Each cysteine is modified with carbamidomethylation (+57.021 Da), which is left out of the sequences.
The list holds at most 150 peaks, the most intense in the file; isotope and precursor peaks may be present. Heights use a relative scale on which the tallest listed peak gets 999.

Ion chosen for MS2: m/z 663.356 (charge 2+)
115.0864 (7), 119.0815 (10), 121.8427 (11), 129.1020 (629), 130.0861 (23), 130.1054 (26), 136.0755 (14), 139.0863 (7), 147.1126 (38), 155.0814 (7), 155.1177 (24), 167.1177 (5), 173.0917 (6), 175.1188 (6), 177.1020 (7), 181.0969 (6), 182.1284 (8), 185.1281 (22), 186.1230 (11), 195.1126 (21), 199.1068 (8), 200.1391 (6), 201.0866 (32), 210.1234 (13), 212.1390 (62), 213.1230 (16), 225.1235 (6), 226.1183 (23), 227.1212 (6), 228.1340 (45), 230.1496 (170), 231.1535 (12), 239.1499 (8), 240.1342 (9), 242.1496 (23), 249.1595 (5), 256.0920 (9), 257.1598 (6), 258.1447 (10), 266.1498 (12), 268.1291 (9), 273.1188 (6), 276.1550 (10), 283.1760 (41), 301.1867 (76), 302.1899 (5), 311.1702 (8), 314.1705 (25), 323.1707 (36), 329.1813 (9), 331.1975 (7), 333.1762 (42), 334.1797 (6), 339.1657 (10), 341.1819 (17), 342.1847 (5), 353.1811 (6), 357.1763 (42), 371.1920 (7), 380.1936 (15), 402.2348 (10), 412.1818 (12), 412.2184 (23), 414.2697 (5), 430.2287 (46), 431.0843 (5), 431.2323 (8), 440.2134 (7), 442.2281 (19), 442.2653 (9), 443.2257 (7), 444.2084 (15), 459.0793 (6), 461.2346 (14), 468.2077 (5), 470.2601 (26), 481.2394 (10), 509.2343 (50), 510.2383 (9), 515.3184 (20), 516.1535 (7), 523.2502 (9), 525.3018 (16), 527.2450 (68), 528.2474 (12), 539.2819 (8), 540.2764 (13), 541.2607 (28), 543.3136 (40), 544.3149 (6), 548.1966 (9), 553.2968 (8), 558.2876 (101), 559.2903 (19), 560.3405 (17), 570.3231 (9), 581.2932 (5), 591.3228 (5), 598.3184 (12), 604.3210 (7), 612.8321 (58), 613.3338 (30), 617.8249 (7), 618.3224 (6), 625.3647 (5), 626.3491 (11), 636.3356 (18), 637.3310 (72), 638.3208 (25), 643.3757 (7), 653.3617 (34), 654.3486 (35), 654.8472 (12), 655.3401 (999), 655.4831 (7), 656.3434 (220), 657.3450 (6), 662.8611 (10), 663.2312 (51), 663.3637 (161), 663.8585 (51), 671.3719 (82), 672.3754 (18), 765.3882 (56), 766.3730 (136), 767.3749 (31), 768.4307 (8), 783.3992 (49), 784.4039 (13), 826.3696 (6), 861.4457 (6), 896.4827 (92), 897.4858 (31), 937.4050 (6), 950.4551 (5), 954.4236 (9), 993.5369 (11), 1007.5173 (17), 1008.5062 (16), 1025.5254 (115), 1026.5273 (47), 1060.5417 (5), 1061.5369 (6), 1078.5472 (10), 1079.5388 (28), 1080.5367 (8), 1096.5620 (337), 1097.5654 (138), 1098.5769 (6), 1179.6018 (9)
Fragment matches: y1 +K (147.11); y2 +E (276.16); y3 +G (333.18); y4 +Q (461.23); y5 +P (558.29); y6 +P (655.34); y7 +Q (783.40); y8 +L (896.48); y9 +E (1025.53); y10 +A (1096.56); y11++ +K (612.83); b2 +TK (230.15); b3 +A (301.19); b4 +E (430.23); b5 +L (543.31); b6 +Q (671.37); b7 +P (768.43); b9 +PQ (993.54); b11 +GE (1179.60); y1-H2O (129.10); y1-NH3 (130.09); y2-H2O (258.14); y4-H2O (443.23); y4-NH3 (444.21); y5-H2O (540.28); y5-NH3 (541.26); y6-H2O (637.33); y7-H2O (765.39); y7-NH3 (766.37); y9-H2O (1007.52); y9-NH3 (1008.51); y10-H2O (1078.55); y10-NH3 (1079.54); y11-NH3++ (604.32); b2-H2O (212.14); b2-NH3 (213.12); b3-H2O (283.18); b4-H2O (412.22); b5-H2O (525.30); b6-H2O (653.36); b11-H2O++ (581.29); a4 (402.23); a5 (515.32); a6 (643.38); precursor-H2O++ (654.35); int PP-CO (167.12); int AE-CO (173.09); int PP (195.11); int KA (200.14); int AE (201.09); int QP (226.12); int LQ (242.15); int KAE-H2O (311.17); int AEL (314.17); int QPP (323.17); int KAE (329.18); int ELQ-H2O (353.18); int ELQ (371.19); int PPQG (380.19); int PQGE (412.18); int AELQ (442.23); int KAEL (442.27); int PPQGE (509.23); y1-H2O isotope (130.11); int QP isotope (227.12); b2 isotope (231.15); b3 isotope (302.19); y3 isotope (334.18); b4 isotope (431.23); int PPQGE isotope (510.24); b5 isotope (544.31); y5 isotope (559.29); y11++ isotope (613.33); precursor-H2O++ isotope (654.85); y6 isotope (656.34); y6 2nd isotope (657.35); b6 isotope (672.38); y7-NH3 isotope (767.37); y7 isotope (784.40); y8 isotope (897.49); y9 isotope (1026.53); y10-NH3 isotope (1080.54); y10 isotope (1097.57); y10 2nd isotope (1098.58)
First choice: TKAELQPPQGEK - 0.99
Molecular formula: C57H96N16O20 | Monoisotopic mass: 1324.6987 Da | Bond coverage: 11 of 11 | Protein: Protein MGARP (MGARP, A6QLZ1) | Location: 85-96 | Species: Bos taurus | Observed mass: 1324.697 Da

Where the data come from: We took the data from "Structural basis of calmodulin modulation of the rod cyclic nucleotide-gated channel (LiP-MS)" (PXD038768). Source organism: Bos taurus. Recorded for this sample: material: rod outer segment membranes. The peptides result from digestion with trypsin. MS/MS on Orbitrap Exploris 480, fragmentation by HCD.